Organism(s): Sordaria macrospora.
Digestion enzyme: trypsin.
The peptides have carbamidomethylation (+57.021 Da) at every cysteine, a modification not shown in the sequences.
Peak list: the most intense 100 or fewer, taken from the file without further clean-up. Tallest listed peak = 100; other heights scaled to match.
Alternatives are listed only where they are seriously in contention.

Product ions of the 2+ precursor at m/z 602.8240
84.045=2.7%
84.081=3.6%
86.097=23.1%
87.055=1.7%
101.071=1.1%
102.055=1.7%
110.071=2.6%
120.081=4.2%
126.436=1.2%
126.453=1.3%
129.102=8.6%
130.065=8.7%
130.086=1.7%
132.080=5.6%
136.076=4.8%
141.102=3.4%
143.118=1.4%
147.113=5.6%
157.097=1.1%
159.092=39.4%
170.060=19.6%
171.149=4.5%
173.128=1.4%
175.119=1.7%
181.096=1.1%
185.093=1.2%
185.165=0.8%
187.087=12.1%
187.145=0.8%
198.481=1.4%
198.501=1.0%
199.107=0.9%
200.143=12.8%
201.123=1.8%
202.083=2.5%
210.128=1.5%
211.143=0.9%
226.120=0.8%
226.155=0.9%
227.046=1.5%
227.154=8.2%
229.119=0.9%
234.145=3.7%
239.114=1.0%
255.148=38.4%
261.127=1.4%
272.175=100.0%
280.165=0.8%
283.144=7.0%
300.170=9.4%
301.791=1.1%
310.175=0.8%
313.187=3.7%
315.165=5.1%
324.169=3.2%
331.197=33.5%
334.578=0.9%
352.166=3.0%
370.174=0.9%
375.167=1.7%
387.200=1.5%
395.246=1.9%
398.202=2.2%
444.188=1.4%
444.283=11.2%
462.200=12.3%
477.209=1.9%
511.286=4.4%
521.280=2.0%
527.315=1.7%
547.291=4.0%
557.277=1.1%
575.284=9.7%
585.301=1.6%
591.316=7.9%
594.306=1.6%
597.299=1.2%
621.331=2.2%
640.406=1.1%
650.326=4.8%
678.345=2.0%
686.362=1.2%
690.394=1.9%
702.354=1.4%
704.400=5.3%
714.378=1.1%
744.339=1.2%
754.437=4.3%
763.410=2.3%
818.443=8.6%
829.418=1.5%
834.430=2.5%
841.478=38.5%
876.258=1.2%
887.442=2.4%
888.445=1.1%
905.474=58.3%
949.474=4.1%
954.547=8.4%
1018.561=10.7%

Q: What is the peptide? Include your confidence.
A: WISNLM[+15.9949]LPSK, almost certain, 99%

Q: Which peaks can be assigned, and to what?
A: Imm-K-NH3 = 84.08, Imm-L/I = 86.10, Imm-N = 87.06, y1-H2O = 129.10, y1-NH3 = 130.09, y1 = 147.11, PS-CO internal = 157.10, Imm-W = 159.09, IS-CO internal = 173.13, PS internal = 185.09, IS internal = 201.12, SN internal = 202.08, LP internal = 211.14, y2 = 234.15, LM[+15.9949] internal = 261.13, a2 = 272.18, b2 = 300.17, y3-H2O = 313.19, ISN internal = 315.17, y3 = 331.20, NLM[+15.9949] internal = 375.17, b3 = 387.20, y4 = 444.28, SNLM[+15.9949] internal = 462.20, y5-CH4SO = 527.32, y5 = 591.32, p-NH3++ = 594.31, b5-NH3 = 597.30, y6-CH4SO = 640.41, y6 = 704.40, b6-NH3 = 744.34, y7 = 818.44, y8-CH4SO = 841.48, y8 = 905.47, y9 = 1018.56

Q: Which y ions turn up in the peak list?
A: y1, y2, y3, y4, y5, y6, y7, y8 and y9.

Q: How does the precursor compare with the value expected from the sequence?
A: The deviation from the calculated m/z of 602.8234 is +1.1 ppm.

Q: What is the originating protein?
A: Transcription elongation factor Spt6 (SMACR_06525, A0A8S8ZCZ9), residues 300 to 309.

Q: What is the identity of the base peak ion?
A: m/z 272.175 = a2; the first 2 residues (WI), charge 1+, minus CO.